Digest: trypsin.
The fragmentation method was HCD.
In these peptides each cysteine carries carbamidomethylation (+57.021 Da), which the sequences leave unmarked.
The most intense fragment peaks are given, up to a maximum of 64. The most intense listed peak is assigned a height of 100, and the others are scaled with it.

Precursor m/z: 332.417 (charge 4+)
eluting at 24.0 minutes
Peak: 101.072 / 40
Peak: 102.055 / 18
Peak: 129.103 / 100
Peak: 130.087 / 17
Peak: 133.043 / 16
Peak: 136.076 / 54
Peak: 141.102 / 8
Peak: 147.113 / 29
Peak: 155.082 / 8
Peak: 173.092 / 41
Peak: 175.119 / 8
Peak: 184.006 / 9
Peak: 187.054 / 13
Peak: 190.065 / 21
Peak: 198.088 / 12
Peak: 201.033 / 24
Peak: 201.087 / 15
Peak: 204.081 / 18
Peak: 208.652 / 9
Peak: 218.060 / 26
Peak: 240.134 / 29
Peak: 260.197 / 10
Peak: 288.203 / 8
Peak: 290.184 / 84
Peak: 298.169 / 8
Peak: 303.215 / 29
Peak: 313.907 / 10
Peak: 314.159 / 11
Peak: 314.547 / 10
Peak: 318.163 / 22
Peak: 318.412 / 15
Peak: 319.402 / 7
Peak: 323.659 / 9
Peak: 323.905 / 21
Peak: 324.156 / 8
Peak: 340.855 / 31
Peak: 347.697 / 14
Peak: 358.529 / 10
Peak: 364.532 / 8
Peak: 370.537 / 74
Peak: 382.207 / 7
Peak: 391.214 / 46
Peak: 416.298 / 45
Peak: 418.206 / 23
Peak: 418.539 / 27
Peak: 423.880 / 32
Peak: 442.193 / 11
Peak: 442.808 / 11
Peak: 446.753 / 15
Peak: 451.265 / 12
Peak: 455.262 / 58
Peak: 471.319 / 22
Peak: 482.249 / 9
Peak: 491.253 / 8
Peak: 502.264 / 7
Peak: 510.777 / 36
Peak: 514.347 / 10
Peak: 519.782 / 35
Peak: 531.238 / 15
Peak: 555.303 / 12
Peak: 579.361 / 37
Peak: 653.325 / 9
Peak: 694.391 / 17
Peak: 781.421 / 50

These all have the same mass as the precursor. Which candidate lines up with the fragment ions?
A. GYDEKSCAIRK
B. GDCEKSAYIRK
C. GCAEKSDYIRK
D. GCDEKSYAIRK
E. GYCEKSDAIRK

Answer: C (GCAEKSDYIRK). Match counts for b and y ions: 5 for A, 7 for B, 16 for C, 8 for D and 5 for E.

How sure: near certain
Marked peaks:
imm(E) 102.055
y1-H2O 129.103
y1-NH3 130.087
imm(C(cam)) 133.043
imm(Y) 136.076
y1 147.113
int(AE-CO) 173.092
a2 190.065
int(AE) 201.087
y3^2 208.652
b2 218.060
y4^2 290.184
y2 303.215
y10^4 318.163
y10^4 13C 318.412
y5^2 347.697
y9^3 370.537
y6-H2O^2 382.207
y6^2 391.214
y3 416.298
y10^3 423.880
y7-NH3^2 446.753
y7^2 455.262
y8-H2O^2 510.777
y8^2 519.782
y9^2 555.303
y4 579.361
y5 694.391
y6 781.421